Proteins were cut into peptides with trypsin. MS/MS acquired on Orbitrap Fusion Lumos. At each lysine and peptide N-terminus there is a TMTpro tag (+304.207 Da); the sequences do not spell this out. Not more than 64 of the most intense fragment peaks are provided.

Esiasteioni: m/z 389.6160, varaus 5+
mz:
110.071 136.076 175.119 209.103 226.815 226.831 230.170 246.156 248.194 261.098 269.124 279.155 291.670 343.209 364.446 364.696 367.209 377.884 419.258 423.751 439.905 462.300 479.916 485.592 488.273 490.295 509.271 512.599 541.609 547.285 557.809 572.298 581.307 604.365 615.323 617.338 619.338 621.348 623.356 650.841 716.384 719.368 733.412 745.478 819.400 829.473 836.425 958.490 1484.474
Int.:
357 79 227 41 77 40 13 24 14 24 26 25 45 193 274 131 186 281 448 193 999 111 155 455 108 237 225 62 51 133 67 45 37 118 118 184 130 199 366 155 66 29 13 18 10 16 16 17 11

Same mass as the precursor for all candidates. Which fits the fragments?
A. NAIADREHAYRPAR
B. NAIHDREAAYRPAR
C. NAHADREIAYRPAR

C, NAHADREIAYRPAR.

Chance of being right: 99%
Peak assignments: 439.905 [y11^3], 485.592 [y12^3], 419.258 [b1], 110.071 [immonium H], 377.884 [y9^3], 490.295 [b2], 175.119 [y1], 509.271 [y13^3], 343.209 [y3], 423.751 [y7^2], 367.209 [y6^2], 650.841 [y11-NH3^2], 615.323 [y10-NH3^2], 462.300 [a2], 488.273 [y8^2], 136.076 [immonium Y], 557.809 [y9-NH3^2], 716.384 [y6-NH3], 209.103 [int AH], 719.368 [y12-NH3^2], 246.156 [y2], 829.473 [y7-NH3], 733.412 [y6]